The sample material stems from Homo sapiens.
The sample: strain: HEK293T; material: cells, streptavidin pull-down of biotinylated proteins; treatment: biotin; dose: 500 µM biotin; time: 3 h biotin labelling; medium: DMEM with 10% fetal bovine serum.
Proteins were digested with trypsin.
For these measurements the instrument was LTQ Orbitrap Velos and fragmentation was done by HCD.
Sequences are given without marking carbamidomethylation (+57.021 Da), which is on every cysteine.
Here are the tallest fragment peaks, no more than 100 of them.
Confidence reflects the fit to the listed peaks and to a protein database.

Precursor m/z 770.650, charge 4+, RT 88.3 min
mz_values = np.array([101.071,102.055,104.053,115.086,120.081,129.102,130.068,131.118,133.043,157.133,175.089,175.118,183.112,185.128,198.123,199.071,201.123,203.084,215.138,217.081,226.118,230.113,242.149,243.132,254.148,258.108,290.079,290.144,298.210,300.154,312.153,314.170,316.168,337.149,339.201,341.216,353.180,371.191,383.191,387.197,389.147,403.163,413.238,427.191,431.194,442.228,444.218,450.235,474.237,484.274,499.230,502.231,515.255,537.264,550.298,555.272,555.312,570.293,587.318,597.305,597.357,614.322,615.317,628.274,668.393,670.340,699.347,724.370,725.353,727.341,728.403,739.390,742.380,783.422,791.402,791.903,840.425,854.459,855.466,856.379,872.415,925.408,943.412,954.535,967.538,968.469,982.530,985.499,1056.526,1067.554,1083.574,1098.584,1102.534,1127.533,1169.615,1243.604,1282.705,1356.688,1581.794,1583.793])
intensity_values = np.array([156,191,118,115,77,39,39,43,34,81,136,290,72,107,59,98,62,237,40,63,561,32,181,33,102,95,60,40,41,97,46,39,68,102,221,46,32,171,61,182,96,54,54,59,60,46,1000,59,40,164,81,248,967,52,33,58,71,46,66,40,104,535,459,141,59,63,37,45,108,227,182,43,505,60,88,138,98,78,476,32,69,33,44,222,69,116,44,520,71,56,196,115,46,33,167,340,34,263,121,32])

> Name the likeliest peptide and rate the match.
{"MALDALLQEIALSEPQLCEVLQVAGPDR": 0.99}

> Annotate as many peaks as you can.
{"imm(Q)": 101.071, "imm(E)": 102.055, "imm(M)": 104.053, "imm(C(cam))": 133.043, "internal AL-CO": 157.133, "a2+": 175.089, "y1+": 175.118, "internal LS-H2O": 183.112, "internal AL": 185.128, "internal PQ-CO": 198.123, "internal SE-H2O": 199.071, "internal LS": 201.123, "b2+": 203.084, "internal EI-CO": 215.138, "internal SE": 217.081, "internal PQ": 226.118, "internal QE-CO": 230.113, "internal LQ": 242.149, "internal EI": 243.132, "internal QE": 258.108, "internal CE": 290.079, "y2+": 290.144, "internal ALL": 298.210, "internal ALD": 300.154, "internal EIA": 314.170, "b3+": 316.168, "internal PQL": 339.201, "internal VLQ": 341.216, "internal LQE-H2O": 353.180, "internal LQE": 371.191, "y3+": 387.197, "internal CEV": 389.147, "internal LCE": 403.163, "internal LDAL": 413.238, "y4-NH3+": 427.191, "b4+": 431.194, "internal QEIA": 442.228, "y4+": 444.218, "a5+": 474.237, "internal LLQE": 484.274, "internal PQLC": 499.230, "b5+": 502.231, "y5+": 515.255, "a6+": 587.318, "b6-H2O+": 597.305, "y6+": 614.322, "b6+": 615.317, "internal PQLCE": 628.274, "y12-NH3++": 670.340, "y7-H2O+": 724.370, "y7-NH3+": 725.353, "internal PQLCEV": 727.341, "b7+": 728.403, "y7+": 742.380, "y14++": 791.402, "y14++ isotope": 791.903, "y8+": 855.466, "y9+": 954.535, "b9-NH3+": 968.469, "b9+": 985.499, "y10+": 1083.574, "b10+": 1098.584, "b11+": 1169.615, "y11+": 1243.604, "b12+": 1282.705, "y12+": 1356.688, "y14+": 1581.794}

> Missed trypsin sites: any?
None were missed.